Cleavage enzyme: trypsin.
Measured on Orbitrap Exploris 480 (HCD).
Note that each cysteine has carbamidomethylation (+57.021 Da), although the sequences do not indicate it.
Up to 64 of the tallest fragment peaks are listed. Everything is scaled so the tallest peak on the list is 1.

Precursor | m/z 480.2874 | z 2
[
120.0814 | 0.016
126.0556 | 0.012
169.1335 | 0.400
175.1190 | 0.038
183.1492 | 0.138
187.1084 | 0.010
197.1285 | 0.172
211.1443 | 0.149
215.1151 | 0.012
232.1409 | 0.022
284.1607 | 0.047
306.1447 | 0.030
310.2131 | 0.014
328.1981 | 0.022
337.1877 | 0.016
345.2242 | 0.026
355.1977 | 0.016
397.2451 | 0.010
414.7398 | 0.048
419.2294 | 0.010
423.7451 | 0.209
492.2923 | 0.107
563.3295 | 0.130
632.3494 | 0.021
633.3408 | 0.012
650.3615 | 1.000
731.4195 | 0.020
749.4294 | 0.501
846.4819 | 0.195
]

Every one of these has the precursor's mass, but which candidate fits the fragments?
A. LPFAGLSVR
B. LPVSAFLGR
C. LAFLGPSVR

Option: B; peptide: LPVSAFLGR. Match counts for b and y ions: 5 for A, 12 for B and 3 for C.

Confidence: near certain
What each peak is: 650.3615 y6 | 749.4294 y7 | 169.1335 internal-PV-CO | 423.7451 y8++ | 846.4819 y8 | 197.1285 internal-PV | 211.1443 b2 | 183.1492 a2 | 563.3295 y5 | 492.2923 y4 | 414.7398 y8-H2O++ | 284.1607 internal-PVS | 175.1190 y1 | 306.1447 internal-SAF | 345.2242 y3 | 328.1981 y3-NH3 | 232.1409 y2 | 632.3494 y6-H2O | 731.4195 y7-H2O | 120.0814 imm F | 355.1977 internal-PVSA | 310.2131 b3 | 215.1151 y2-NH3 | 633.3408 y6-NH3 | 397.2451 b4 | 419.2294 internal-SAFL | 187.1084 internal-VS